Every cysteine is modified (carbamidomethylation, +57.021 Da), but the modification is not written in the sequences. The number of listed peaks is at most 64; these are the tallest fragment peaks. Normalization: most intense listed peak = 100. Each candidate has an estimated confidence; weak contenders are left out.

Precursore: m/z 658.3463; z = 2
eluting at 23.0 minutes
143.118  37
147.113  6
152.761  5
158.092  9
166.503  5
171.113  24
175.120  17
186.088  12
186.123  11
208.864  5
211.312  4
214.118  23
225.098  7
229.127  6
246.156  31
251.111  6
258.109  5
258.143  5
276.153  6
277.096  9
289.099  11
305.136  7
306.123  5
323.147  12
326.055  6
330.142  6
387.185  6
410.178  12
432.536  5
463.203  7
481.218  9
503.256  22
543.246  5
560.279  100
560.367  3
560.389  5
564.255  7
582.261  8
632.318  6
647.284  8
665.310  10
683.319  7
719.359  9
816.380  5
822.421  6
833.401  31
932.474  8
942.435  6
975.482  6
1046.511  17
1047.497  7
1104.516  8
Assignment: GIVNVNSQVEEK
Probability: 0.99
Chemical formula: C55H94N16O21; Monoisotopic mass: 1314.6779 Da; Matched intensity: 28%; Bonds covered: 8 of 11; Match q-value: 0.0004; Stretches of unproven order: G1-I2, Q8-E10
Matched peaks: a2 (143.118) | y1 (147.113) | b2 (171.113) | y2-H2O (258.143) | y2 (276.153) | internal-NSQ (330.142) | y3-H2O (387.185) | y5 (632.318) | y6 (719.359) | y7-NH3 (816.380) | y7 (833.401) | y8 (932.474) | y9 (1046.511)

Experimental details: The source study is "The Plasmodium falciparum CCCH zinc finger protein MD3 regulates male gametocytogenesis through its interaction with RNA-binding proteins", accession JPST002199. Conditions of this sample: organism: Plasmodium falciparum. The proteins were cleaved with trypsin. Fragmentation was carried out by HCD.